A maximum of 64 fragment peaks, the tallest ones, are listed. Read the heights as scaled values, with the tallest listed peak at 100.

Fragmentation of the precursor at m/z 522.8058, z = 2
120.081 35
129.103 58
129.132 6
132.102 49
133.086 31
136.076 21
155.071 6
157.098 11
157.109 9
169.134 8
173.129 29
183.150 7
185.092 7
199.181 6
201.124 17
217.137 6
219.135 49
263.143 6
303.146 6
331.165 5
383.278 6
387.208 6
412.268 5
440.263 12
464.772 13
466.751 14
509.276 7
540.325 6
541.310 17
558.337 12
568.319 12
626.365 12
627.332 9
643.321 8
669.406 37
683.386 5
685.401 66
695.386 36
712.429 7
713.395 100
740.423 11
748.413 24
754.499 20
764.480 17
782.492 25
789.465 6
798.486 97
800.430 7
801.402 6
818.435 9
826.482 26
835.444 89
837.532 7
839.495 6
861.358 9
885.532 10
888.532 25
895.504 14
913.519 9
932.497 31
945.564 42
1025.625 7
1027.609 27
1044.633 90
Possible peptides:
* IIRENSISL	near certain
Modifications: none | Chemical formula: C45H81N13O15 | Precursor mass error: -0.4 ppm | Bond coverage: 6 of 8 | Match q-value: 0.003 | Source protein: Anaphase-promoting complex subunit 1 (ANAPC1, Q9H1A4) | Neutral mass: 1043.597 Da | Residues whose order the peaks leave open: E4-N5
Annotation:
120.081 35 unassigned
129.103 58 unassigned
129.132 6 unassigned
132.102 49 y1
133.086 31 unassigned
136.076 21 unassigned
155.071 6 unassigned
157.098 11 unassigned
157.109 9 unassigned
169.134 8 unassigned
173.129 29 unassigned
183.150 7 unassigned
185.092 7 unassigned
199.181 6 a2
201.124 17 y2-H2O
217.137 6 unassigned
219.135 49 y2
263.143 6 unassigned
303.146 6 unassigned
331.165 5 unassigned
383.278 6 b3
387.208 6 unassigned
412.268 5 unassigned
440.263 12 unassigned
464.772 13 unassigned
466.751 14 unassigned
509.276 7 unassigned
540.325 6 unassigned
541.310 17 unassigned
558.337 12 unassigned
568.319 12 unassigned
626.365 12 b5
627.332 9 unassigned
643.321 8 unassigned
669.406 37 unassigned
683.386 5 unassigned
685.401 66 a6
695.386 36 b6-H2O
712.429 7 unassigned
713.395 100 b6
740.423 11 unassigned
748.413 24 unassigned
754.499 20 unassigned
764.480 17 unassigned
782.492 25 unassigned
789.465 6 unassigned
798.486 97 a7
800.430 7 y7-H2O
801.402 6 unassigned
818.435 9 y7
826.482 26 b7
835.444 89 unassigned
837.532 7 unassigned
839.495 6 unassigned
861.358 9 unassigned
885.532 10 unassigned
888.532 25 unassigned
895.504 14 b8-H2O
913.519 9 b8
932.497 31 unassigned
945.564 42 unassigned
1025.625 7 unassigned
1027.609 27 unassigned
1044.633 90 unassigned

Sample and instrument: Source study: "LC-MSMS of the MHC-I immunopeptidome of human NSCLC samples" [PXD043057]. Species sampled: Homo sapiens. No protease step here; the peptides were measured undigested. The experiment used orbitrap as its mass spectrometer.